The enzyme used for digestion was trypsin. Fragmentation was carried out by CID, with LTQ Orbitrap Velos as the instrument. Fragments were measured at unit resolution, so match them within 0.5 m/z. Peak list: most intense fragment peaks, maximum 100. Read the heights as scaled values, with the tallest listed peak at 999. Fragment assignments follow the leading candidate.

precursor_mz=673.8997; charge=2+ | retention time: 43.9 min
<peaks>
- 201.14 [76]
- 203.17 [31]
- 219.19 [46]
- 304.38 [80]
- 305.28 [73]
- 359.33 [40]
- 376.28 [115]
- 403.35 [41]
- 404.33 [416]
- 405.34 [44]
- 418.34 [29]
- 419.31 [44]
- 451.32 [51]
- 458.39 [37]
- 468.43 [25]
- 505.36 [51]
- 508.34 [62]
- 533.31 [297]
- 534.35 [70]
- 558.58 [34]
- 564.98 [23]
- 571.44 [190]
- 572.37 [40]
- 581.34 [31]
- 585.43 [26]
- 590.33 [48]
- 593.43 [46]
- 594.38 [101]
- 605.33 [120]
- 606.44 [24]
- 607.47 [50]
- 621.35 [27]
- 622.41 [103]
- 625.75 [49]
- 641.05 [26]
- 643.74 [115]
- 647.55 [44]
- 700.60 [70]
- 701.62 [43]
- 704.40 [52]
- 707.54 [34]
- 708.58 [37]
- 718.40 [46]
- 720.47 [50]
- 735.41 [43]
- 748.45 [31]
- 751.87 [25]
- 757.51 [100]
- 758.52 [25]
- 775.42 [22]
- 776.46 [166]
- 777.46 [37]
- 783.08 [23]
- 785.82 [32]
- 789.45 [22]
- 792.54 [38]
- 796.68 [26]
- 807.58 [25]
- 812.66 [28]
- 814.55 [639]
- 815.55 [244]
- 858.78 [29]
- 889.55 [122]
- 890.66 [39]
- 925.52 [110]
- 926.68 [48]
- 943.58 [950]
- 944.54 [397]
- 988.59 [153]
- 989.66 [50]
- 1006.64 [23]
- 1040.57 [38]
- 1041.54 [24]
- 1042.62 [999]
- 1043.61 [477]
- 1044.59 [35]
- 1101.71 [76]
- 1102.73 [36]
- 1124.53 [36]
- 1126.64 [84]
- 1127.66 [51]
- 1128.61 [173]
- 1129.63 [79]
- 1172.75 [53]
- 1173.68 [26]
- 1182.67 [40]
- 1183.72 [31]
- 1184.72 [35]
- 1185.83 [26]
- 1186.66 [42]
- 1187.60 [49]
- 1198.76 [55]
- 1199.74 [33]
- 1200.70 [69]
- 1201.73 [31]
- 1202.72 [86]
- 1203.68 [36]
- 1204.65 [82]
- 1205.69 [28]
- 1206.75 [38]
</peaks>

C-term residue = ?
Arginine, i.e. R.

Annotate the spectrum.
943.58 y9, 814.55 y8, 404.33 b1, 944.54 y9 13C, 533.31 b2, 815.55 y8 13C, 571.44 y5, 776.46 b5, 988.59 b7, 889.55 b6, 376.28 a1, 925.52 y9-H2O, 757.51 y7, 1101.71 b8, 534.35 b2 13C, 1172.75 b9, 505.36 a2, 989.66 b7 13C, 590.33 b3, 926.68 y9-H2O 13C, 647.55 b4, 405.34 b1 13C, 359.33 y3, 890.66 b6 13C, 777.46 b5 13C, 458.39 y4, 1102.73 b8 13C, 1173.68 b9 13C

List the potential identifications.
(+304.21)-VEGGELVIAR (99%)

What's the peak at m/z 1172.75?
The peak at m/z 1172.75 is the ion b9, which here means the first 9 residues (VEGGELVIA), charge 1+.

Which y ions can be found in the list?
y3, y4, y5, y7, y8 and y9.

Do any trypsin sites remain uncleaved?
None present.

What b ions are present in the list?
b1, b2, b3, b4, b5, b6, b7, b8 and b9.